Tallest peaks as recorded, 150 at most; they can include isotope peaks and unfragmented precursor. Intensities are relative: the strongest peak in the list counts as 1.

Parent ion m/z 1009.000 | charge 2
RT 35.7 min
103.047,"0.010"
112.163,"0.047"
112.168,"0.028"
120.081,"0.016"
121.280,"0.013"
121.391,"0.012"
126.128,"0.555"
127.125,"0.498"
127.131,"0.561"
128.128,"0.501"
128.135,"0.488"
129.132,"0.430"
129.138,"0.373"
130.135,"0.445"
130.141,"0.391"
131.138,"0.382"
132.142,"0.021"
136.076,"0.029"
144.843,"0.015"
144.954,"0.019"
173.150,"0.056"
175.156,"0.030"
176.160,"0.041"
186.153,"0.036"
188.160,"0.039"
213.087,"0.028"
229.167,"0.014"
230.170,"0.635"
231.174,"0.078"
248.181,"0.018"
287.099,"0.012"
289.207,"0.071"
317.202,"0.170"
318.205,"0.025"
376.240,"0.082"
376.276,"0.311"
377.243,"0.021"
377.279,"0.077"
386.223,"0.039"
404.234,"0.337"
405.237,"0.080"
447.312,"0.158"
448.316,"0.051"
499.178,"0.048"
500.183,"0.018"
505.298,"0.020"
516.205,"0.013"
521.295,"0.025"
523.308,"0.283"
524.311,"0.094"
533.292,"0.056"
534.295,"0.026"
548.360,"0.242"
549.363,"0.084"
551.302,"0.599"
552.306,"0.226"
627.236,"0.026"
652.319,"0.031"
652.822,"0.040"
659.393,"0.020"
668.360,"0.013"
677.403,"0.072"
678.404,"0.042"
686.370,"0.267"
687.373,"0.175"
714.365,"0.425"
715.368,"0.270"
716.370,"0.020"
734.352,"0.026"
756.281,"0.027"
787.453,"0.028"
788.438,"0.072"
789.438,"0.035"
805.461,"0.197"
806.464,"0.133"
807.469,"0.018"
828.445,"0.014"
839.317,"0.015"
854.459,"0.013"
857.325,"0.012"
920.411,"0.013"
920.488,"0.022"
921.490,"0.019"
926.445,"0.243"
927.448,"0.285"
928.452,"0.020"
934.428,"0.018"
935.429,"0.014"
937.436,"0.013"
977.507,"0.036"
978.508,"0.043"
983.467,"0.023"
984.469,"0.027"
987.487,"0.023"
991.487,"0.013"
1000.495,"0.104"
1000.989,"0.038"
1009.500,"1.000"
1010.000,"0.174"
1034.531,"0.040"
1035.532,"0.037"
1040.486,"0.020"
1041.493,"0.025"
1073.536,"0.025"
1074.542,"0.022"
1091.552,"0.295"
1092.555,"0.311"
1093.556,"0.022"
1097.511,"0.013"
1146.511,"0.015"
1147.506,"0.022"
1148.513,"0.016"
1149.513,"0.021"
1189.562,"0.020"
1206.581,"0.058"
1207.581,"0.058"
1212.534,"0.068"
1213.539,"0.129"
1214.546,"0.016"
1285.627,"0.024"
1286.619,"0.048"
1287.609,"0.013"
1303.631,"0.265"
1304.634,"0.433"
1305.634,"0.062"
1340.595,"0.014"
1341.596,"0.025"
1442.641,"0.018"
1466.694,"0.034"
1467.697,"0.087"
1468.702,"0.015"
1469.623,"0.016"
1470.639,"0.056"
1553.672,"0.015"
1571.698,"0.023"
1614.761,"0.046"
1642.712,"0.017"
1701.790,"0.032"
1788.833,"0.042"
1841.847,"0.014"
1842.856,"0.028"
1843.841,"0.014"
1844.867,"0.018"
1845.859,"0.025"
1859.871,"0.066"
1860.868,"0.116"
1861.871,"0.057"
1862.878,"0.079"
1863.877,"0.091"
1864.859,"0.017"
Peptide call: (tmt)-SSFYPDGGGDQETAK(tmt) - 99%
Modified residues: a TMT 6/10/11-plex tag on the N-terminus and a TMT 6/10/11-plex tag on K15
Calculated mass: 2015.9842 Da
Share of listed intensity explained: 77%
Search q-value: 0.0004
Order not shown by the fragments: none
What each peak is: y1 = 376.276 | y2 = 447.312 | y3 = 548.360 | y4 = 677.403 | y5 = 805.461 | y6 = 920.488 | y7 = 977.507 | y8 = 1034.531 | y9 = 1091.552 | y10 = 1206.581 | y11 = 1303.631 | y11(2+) = 652.319 | y12 = 1466.694 | b1 = 317.202 | b2 = 404.234 | b3 = 551.302 | b4 = 714.365 | b6 = 926.445 | b7 = 983.467 | b8 = 1040.486 | b9 = 1097.511 | b10 = 1212.534 | b11 = 1340.595 | y4-H2O = 659.393 | y5-H2O = 787.453 | y5-NH3 = 788.438 | y9-H2O = 1073.536 | y10-NH3 = 1189.562 | y11-H2O = 1285.627 | b2-H2O = 386.223 | b3-H2O = 533.292 | b13-NH3 = 1553.672 | a1 = 289.207 | a2 = 376.240 | a3 = 523.308 | a4 = 686.370 | internal PD = 213.087 | internal DGGG = 287.099 | internal PDGGGD = 499.178 | imm F = 120.081 | imm Y = 136.076 | cleaved tag = 230.170 | reporter = 126.128 | reporter = 127.125 | reporter = 127.131 | reporter = 128.128 | reporter = 128.135 | reporter = 129.132 | reporter = 129.138 | reporter = 130.135 | reporter = 130.141 | reporter = 131.138 | reporter 13C = 132.142 | cleaved tag 13C = 231.174 | b1 13C = 318.205 | a2 13C = 377.243 | y1 13C = 377.279 | b2 13C = 405.237 | y2 13C = 448.316 | internal PDGGGD 13C = 500.183 | a3 13C = 524.311 | b3-H2O 13C = 534.295 | y3 13C = 549.363 | b3 13C = 552.306 | y11(2+) 13C = 652.822 | y4 13C = 678.404 | a4 13C = 687.373 | b4 13C = 715.368 | b4 13C2 = 716.370 | y5-NH3 13C = 789.438 | y5 13C = 806.464 | y5 13C2 = 807.469 | y6 13C = 921.490 | b6 13C = 927.448 | b6 13C2 = 928.452 | y7 13C = 978.508 | b7 13C = 984.469 | y8 13C = 1035.532 | b8 13C = 1041.493 | y9-H2O 13C = 1074.542 | y9 13C = 1092.555 | y9 13C2 = 1093.556 | y10 13C = 1207.581

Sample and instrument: The sample is from Rattus norvegicus. The protease used was trypsin. Measured on Q Exactive (HCD).